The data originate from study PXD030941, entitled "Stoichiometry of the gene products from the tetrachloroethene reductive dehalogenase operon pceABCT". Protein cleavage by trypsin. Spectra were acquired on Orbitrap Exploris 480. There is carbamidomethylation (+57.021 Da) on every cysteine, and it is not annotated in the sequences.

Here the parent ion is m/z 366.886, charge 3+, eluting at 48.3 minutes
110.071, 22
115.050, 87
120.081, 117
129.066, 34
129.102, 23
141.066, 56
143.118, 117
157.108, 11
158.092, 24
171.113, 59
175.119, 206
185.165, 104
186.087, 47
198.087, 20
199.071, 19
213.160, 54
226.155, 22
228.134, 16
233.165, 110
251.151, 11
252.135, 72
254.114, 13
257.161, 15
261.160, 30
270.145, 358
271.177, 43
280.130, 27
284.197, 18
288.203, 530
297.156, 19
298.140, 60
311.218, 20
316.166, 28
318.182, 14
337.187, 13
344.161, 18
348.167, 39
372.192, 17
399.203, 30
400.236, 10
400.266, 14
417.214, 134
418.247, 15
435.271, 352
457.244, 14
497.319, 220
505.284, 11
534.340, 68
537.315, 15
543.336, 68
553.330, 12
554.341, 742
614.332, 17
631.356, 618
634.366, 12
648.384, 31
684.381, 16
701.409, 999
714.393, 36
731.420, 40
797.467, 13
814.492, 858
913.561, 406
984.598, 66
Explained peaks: 115.050 = b2; 120.081 = immonium F; 129.066 = int. GA; 143.118 = int. AV-28; 157.108 = y1-18; 158.092 = a3; 171.113 = int. AV; 175.119 = y1; 185.165 = int. VL-28; 186.087 = b3; 213.160 = int. VL; 226.155 = int. PK; 228.134 = int. GAV; 233.165 = int. LF-28; 261.160 = int. LF; 284.197 = int. AVL; 318.182 = int. LFG; 400.266 = y3; 497.319 = y4; 537.315 = y5-17; 554.341 = y5; 684.381 = y6-17; 701.409 = y6; 797.467 = y7-17; 814.492 = y7; 913.561 = y8; 984.598 = y9
Ranking:
#1 GGAVLFGPKPR (98%)
Modified residues: none
Elemental formula: C51H83N15O12
Calculated mass: 1097.6346 Da
Matched intensity: 60%
Cleavages seen: 8 of 10
Order not fixed by the main ion series: K9-P10